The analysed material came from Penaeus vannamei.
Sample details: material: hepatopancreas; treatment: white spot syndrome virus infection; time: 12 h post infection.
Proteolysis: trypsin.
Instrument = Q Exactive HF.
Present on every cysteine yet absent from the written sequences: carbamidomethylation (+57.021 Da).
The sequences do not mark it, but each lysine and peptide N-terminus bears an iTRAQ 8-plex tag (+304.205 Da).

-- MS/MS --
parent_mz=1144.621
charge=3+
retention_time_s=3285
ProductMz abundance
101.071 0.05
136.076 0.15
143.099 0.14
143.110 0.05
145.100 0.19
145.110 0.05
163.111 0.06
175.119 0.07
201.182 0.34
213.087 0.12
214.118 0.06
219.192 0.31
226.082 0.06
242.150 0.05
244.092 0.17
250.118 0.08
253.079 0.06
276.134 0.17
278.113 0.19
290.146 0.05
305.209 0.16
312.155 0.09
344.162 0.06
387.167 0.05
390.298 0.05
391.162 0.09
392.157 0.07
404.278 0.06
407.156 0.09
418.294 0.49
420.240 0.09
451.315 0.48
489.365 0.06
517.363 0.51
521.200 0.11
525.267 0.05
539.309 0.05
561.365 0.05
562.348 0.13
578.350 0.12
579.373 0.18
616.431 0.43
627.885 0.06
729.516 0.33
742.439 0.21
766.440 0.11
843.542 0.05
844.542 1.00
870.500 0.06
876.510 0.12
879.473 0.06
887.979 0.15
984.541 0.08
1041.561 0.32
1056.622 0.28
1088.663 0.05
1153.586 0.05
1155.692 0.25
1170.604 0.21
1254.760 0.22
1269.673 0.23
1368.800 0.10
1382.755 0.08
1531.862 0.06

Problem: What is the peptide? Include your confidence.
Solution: LVVLDPDVVNYNEFQIVEGNQYQK [high]

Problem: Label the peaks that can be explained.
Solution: Q immonium (101.071), Y immonium (136.076), int(DP) (213.087), int(VN) (214.118), int(NE-H2O) (226.082), int(QI) (242.150), int(NE) (244.092), int(NY-CO) (250.118), int(FQ) (276.134), int(NY) (278.113), int(PDV) (312.155), a1 (390.298), int(NEF) (391.162), int(NYN) (392.157), int(YNE) (407.156), b1 (418.294), y1 (451.315), a2 (489.365), b2 (517.363), int(NYNE) (521.200), int(PDVVN) (525.267), y2-H2O (561.365), y2-NH3 (562.348), y2 (579.373), b3 (616.431), b4 (729.516), y3 (742.439), b5 (844.542), y4 (870.500), y5 (984.541), y6 (1041.561), b7 (1056.622), y7-NH3 (1153.586), b8 (1155.692), y7 (1170.604), b9 (1254.760), y8 (1269.673), b10 (1368.800), y9 (1382.755), b11 (1531.862)

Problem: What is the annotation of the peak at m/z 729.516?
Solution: You are looking at b4 at m/z 729.516, which corresponds to the first 4 residues (LVVL), charge 1+.

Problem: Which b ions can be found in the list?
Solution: b1, b2, b3, b4, b5, b7, b8, b9, b10 and b11.

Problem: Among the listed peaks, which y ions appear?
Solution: y1, y2, y3, y4, y5, y6, y7, y8 and y9.